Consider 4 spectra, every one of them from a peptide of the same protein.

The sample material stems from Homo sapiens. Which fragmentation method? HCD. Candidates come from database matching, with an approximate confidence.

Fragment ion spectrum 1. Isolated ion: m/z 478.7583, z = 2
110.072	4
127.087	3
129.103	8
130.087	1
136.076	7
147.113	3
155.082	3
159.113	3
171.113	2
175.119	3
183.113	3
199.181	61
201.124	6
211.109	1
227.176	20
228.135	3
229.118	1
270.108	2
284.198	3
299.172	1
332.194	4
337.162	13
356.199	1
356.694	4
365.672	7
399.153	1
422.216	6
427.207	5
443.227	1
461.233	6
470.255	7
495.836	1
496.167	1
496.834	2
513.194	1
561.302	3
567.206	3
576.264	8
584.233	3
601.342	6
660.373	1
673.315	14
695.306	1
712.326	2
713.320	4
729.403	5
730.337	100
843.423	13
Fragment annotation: 147.113 = y1; 332.194 = y3; 461.233 = y4; 576.264 = y5; 673.315 = y6; 337.162 = y6²⁺; 730.337 = y7; 365.672 = y7²⁺; 843.423 = y8; 422.216 = y8²⁺; 227.176 = b2; 284.198 = b3; 129.103 = y1-H2O; 130.087 = y1-NH3; 201.124 = y2-NH3; 443.227 = y4-H2O; 712.326 = y7-H2O; 199.181 = a2; 127.087 = int(GP-CO); 155.082 = int(GP); 171.113 = int(LG); 270.108 = int(GPD); 399.153 = int(GPDE)
Proposed sequence: LLGPDENAK
Probability correct: 99%
Next best: none close

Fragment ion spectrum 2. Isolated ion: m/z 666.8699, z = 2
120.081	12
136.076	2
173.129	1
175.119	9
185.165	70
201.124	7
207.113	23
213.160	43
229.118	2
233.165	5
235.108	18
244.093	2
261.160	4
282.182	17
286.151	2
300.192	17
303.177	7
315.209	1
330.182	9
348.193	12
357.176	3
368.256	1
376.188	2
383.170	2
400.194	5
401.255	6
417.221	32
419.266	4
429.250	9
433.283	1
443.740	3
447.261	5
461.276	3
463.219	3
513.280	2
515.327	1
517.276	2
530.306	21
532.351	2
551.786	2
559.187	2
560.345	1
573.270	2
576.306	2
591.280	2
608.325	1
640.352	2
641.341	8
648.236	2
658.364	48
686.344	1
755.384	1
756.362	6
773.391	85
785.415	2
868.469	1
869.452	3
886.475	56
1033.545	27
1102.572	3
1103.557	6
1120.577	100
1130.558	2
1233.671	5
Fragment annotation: 175.119 = y1; 303.177 = y2; 417.221 = y3; 530.306 = y4; 658.364 = y5; 773.391 = y6; 886.475 = y7; 443.740 = y7²⁺; 1033.545 = y8; 517.276 = y8²⁺; 1120.577 = y9; 1233.671 = y10; 213.160 = b2; 300.192 = b3; 447.261 = b4; 560.345 = b5; 286.151 = y2-NH3; 400.194 = y3-NH3; 513.280 = y4-NH3; 641.341 = y5-NH3; 755.384 = y6-H2O; 756.362 = y6-NH3; 868.469 = y7-H2O; 869.452 = y7-NH3; 1102.572 = y9-H2O; 1103.557 = y9-NH3; 551.786 = y9-H2O²⁺; 608.325 = y10-H2O²⁺; 282.182 = b3-H2O; 429.250 = b4-H2O; 785.415 = b7-H2O; 185.165 = a2; 419.266 = a4; 532.351 = a5; 173.129 = int(LS-CO); 201.124 = int(LS); 207.113 = int(SF-CO); 229.118 = int(LD); 233.165 = int(FL-CO); 235.108 = int(SF); 244.093 = int(DQ); 261.160 = int(FL); 330.182 = int(LSF-H2O); 348.193 = int(LSF); 357.176 = int(LDQ); 376.188 = int(FLD); 461.276 = int(LSFL); 463.219 = int(SFLD); 120.081 = imm(F)
Proposed sequence: VLSFLDQINQR
Probability correct: 99%
Next best: none close

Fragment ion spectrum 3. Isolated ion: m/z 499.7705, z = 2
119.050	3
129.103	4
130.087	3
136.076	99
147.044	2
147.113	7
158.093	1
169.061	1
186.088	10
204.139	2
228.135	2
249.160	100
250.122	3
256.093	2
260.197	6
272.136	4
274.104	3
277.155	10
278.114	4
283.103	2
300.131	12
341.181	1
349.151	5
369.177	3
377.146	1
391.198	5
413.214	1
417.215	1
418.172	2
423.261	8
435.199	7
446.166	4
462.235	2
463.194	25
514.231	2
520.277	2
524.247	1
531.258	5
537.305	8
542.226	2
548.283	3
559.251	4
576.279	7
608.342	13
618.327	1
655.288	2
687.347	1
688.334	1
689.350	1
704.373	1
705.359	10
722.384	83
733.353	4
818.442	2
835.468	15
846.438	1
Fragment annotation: 147.113 = y1; 260.197 = y2; 423.261 = y3; 537.305 = y4; 608.342 = y5; 722.384 = y6; 835.468 = y7; 277.155 = b2; 391.198 = b3; 462.235 = b4; 576.279 = b5; 129.103 = y1-H2O; 130.087 = y1-NH3; 520.277 = y4-NH3; 705.359 = y6-NH3; 818.442 = y7-NH3; 559.251 = b5-NH3; 249.160 = a2; 548.283 = a5; 158.093 = int(NA-CO); 186.088 = int(NA); 228.135 = int(IN); 278.114 = int(NY); 300.131 = int(NAN); 349.151 = int(ANY); 413.214 = int(INAN); 463.194 = int(NANY); 136.076 = imm(Y)
Proposed sequence: YINANYIK
Probability correct: 99%
Next best: none close

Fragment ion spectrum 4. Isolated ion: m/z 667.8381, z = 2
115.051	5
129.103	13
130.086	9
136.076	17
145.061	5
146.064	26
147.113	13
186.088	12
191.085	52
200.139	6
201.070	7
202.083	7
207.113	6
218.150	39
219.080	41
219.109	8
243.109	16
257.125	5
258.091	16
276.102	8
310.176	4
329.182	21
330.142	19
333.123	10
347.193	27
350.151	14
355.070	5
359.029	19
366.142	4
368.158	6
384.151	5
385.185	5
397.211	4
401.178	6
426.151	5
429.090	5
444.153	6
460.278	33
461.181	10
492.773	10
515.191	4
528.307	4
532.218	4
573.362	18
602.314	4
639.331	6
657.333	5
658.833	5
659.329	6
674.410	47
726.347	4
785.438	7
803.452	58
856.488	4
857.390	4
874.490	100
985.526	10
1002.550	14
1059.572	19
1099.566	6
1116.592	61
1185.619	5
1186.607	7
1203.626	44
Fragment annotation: 147.113 = y1; 218.150 = y2; 347.193 = y3; 460.278 = y4; 573.362 = y5; 674.410 = y6; 803.452 = y7; 874.490 = y8; 1002.550 = y9; 1059.572 = y10; 1116.592 = y11; 1203.626 = y12; 602.314 = y12²⁺; 219.080 = b2; 276.102 = b3; 333.123 = b4; 461.181 = b5; 532.218 = b6; 129.103 = y1-H2O; 130.086 = y1-NH3; 200.139 = y2-H2O; 329.182 = y3-H2O; 785.438 = y7-H2O; 985.526 = y9-NH3; 492.773 = y9-H2O²⁺; 1099.566 = y11-NH3; 1185.619 = y12-H2O; 1186.607 = y12-NH3; 201.070 = b2-H2O; 258.091 = b3-H2O; 444.153 = b5-NH3; 515.191 = b6-NH3; 857.390 = b9-H2O; 191.085 = a2; 658.833 = precursor-H2O²⁺; 659.329 = precursor-NH3²⁺; 115.051 = int(GG); 145.061 = int(SG); 186.088 = int(GQ); 202.083 = int(SGG); 243.109 = int(GGQ); 257.125 = int(GQA); 330.142 = int(SGGQ)
Proposed sequence: MSGGQAETLLQ[Deamidated]AK
Probability correct: 99%
Next best: none close

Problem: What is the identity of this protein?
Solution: Tyrosine-protein phosphatase non-receptor type 6 (PTPN6, P29350).

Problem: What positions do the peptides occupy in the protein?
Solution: MSGGQAETLLQAK (115-127), YINANYIK (301-308), LLGPDENAK (311-319), VLSFLDQINQR (429-439).

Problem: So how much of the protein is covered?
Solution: 41 out of 595 residues (7%).